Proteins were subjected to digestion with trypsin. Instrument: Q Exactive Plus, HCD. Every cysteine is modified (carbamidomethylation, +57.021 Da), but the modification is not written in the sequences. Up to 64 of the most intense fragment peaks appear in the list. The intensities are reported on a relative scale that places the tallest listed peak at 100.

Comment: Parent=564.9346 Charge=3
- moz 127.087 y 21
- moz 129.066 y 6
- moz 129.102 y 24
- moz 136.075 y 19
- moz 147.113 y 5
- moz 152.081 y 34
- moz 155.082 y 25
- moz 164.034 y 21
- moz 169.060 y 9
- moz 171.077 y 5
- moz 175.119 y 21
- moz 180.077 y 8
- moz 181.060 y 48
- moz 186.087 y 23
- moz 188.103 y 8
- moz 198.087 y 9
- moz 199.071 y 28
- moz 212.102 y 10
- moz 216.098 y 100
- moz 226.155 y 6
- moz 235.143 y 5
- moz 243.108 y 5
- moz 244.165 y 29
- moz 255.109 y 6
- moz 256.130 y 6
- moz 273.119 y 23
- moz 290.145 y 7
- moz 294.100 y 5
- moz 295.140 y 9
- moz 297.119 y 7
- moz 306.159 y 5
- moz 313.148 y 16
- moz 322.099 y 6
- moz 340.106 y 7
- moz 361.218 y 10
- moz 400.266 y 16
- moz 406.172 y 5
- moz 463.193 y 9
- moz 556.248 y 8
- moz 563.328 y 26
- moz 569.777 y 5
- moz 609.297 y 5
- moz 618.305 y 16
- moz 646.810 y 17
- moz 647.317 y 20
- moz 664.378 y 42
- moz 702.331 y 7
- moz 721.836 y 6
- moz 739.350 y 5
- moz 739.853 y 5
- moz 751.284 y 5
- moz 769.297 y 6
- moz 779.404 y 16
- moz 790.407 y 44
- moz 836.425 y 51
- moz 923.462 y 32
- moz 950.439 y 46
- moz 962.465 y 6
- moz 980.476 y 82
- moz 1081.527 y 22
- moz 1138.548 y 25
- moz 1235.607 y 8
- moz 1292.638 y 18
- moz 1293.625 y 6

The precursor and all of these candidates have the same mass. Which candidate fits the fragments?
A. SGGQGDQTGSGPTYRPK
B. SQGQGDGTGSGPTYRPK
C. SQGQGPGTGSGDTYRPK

Selected: C, SQGQGPGTGSGDTYRPK.

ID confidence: 99%
Interpreted peaks:
ion	m/z
int. GP-28	127.087
y1-18	129.102
imm(Y)	136.075
y1	147.113
int. GP	155.082
int. QG	186.087
a2	188.103
b2-18	198.087
b2-17	199.071
int. GPG	212.102
b2	216.098
y2-18	226.155
int. GQG	243.108
y2	244.165
b3-18	255.109
int. PGT	256.130
b3	273.119
int. GPGT	313.148
y3	400.266
y4	563.328
y11^2+	569.777
y12-18^2+	609.297
y12^2+	618.305
y13^2+	646.810
y13^2+ 13C	647.317
y5	664.378
y14-17^2+	702.331
y15^2+	739.350
y15^2+ 13C	739.853
y6	779.404
y7	836.425
y8	923.462
y9-18	962.465
y9	980.476
y10	1081.527
y11	1138.548
y12	1235.607